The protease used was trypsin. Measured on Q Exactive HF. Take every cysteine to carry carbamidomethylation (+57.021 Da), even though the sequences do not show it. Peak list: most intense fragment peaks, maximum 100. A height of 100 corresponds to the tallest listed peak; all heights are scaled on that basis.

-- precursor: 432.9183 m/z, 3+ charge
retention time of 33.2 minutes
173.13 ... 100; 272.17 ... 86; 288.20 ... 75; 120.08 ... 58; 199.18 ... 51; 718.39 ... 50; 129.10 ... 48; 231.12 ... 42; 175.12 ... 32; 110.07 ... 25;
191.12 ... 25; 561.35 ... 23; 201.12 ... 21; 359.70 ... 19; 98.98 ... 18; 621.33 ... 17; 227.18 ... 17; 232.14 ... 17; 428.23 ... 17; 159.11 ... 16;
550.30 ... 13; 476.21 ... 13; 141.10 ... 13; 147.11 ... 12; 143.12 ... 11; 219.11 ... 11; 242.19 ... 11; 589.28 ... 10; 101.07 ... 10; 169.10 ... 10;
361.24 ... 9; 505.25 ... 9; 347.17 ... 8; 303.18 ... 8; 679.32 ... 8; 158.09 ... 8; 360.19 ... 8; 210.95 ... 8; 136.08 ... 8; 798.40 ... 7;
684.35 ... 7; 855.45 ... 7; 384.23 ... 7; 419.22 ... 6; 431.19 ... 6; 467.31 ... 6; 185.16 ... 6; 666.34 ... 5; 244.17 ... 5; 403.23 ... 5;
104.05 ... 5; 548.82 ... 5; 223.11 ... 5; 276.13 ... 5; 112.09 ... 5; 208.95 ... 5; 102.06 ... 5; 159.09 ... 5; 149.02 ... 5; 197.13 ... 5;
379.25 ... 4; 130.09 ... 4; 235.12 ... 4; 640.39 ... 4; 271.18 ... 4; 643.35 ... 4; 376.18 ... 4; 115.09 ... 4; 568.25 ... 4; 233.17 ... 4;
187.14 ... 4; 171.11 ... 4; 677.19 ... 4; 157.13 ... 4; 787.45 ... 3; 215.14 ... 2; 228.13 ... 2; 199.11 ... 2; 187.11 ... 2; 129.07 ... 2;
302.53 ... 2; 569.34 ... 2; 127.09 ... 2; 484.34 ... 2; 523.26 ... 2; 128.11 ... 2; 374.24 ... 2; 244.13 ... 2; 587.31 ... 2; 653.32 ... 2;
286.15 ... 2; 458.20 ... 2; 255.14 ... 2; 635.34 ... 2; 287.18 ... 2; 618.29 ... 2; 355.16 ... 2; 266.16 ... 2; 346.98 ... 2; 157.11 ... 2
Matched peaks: 288.20 y2; 120.08 immonium F; 718.39 y6; 175.12 y1; 110.07 immonium H; 561.35 b5-18; 359.70 y6^2; 621.33 y5; 428.23 y7^2; 550.30 y4; 242.19 b2; 158.09 y1-17; 855.45 y7; 419.22 y7-18^2; 431.19 int PAFD; 403.23 y3; 112.09 immonium R-17; 271.18 y2-17; 157.11 y1-18
Ranking:
1. KLLSHPAFDLR - 0.99
PTMs: none; Elemental formula: C60H97N17O15; Precursor mass error: -1.5 ppm; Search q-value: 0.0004; Observed mass: 1295.733 Da; Order not shown by the fragments: K1-L2, L3-S4